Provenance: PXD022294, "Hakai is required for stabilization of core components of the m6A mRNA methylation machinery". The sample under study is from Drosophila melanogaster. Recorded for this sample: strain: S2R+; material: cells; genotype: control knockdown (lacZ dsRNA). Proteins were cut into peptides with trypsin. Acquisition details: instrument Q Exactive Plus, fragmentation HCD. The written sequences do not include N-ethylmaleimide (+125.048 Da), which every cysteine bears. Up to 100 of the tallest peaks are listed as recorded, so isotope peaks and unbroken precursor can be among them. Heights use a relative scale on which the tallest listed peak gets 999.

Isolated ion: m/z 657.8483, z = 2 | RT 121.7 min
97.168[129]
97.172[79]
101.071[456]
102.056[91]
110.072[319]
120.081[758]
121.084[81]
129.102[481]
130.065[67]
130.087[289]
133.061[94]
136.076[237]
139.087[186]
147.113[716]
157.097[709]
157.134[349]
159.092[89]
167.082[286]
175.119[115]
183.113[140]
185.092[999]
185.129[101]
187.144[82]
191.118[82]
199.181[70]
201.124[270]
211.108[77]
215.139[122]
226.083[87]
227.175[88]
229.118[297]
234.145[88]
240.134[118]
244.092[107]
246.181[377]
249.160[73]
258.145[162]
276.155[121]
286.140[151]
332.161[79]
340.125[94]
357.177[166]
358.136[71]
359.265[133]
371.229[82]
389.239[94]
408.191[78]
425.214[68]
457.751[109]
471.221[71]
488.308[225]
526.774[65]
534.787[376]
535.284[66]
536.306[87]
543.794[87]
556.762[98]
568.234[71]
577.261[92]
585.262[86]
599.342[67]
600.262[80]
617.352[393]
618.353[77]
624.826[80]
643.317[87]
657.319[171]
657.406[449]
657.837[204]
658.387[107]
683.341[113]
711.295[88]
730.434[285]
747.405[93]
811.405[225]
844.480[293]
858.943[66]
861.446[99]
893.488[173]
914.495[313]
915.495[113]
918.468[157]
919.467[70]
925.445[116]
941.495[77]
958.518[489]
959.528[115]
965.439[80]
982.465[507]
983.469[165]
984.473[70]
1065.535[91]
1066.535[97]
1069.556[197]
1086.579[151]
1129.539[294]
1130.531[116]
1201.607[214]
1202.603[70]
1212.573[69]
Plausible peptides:
- LDQNNLEEIVK 0.99
Modifications: none; Elemental formula: C56H95N15O21; Precursor mass error: -0.5 ppm; Matched intensity: 38%; Cleavages seen: 10 of 10; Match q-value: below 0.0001; Protein match: Segment polarity protein dishevelled (dsh, P51140); Location: 389-399; Neutral mass: 1313.682 Da; Order not fixed by the main ion series: none
Assigned peaks: 101.071 [imm(Q)]; 102.056 [imm(E)]; 129.102 [y1-H2O]; 130.087 [y1-NH3]; 147.113 [y1]; 201.124 [a2]; 211.108 [b2-H2O]; 229.118 [b2]; 246.181 [y2]; 357.177 [b3]; 358.136 [DQN internal]; 359.265 [y3]; 471.221 [b4]; 488.308 [y4]; 534.787 [y9-H2O++]; 535.284 [y9-H2O++ 13C]; 543.794 [y9++]; 568.234 [b5-NH3]; 585.262 [b5]; 599.342 [y5-H2O]; 617.352 [y5]; 618.353 [y5 13C]; 730.434 [y6]; 844.480 [y7]; 941.495 [y8-NH3]; 958.518 [y8]; 959.528 [y8 13C]; 1069.556 [y9-NH3]; 1086.579 [y9]; 1201.607 [y10]; 1202.603 [y10 13C]